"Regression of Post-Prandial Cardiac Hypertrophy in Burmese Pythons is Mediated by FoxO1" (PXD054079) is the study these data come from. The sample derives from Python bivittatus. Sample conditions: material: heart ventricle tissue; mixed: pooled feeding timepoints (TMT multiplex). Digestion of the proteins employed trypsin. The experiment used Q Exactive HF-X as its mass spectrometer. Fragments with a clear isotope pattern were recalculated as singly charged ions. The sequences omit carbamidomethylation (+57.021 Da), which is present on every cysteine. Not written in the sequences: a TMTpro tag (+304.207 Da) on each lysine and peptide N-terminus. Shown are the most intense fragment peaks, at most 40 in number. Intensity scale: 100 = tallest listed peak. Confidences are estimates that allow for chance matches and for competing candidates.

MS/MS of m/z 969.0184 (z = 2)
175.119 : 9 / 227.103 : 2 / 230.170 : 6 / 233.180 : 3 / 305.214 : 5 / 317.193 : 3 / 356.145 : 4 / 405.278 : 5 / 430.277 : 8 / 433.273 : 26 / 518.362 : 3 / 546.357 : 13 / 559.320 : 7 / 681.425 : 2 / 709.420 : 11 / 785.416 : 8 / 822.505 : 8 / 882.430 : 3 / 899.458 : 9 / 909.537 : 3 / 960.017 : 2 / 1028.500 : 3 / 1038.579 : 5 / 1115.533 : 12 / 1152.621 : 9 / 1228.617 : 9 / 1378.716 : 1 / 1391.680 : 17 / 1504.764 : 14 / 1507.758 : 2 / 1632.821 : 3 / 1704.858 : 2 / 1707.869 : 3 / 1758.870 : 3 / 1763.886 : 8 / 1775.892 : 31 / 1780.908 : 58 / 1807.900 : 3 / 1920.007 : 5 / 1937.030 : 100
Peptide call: QIYLSENPEEIAAR
How sure: firm
Molecular formula: C79[13C]7H138N20[15N]2O28
Calculated mass: 1936.0226 Da
Precursor mass error: -0.2 ppm
Intensity explained: 71%
Bond coverage: 11 of 13
Source protein: DCC-interacting protein 13-alpha (APPL1, A0A9F2WJC9)
Taxon: Python bivittatus
Residues whose order the peaks leave open: P8-E9
Matched peaks:
| m/z | ion |
|---|---|
| 175.119 | y_1 |
| 227.103 | int PE |
| 305.214 | tag ion |
| 317.193 | y_3 |
| 356.145 | int PEE |
| 405.278 | a_1 |
| 430.277 | y_4 |
| 433.273 | b_1 |
| 518.362 | a_2 |
| 546.357 | b_2 |
| 559.320 | y_5 |
| 681.425 | a_3 |
| 709.420 | b_3 |
| 785.416 | y_7 |
| 822.505 | b_4 |
| 882.430 | y_8-NH3 |
| 899.458 | y_8 |
| 909.537 | b_5 |
| 960.017 | precursor-H2O^2+ |
| 1028.500 | y_9 |
| 1038.579 | b_6 |
| 1115.533 | y_10 |
| 1152.621 | b_7 |
| 1228.617 | y_11 |
| 1378.716 | b_9 |
| 1391.680 | y_12 |
| 1504.764 | y_13 |
| 1507.758 | b_10 |
| 1937.030 | precursor |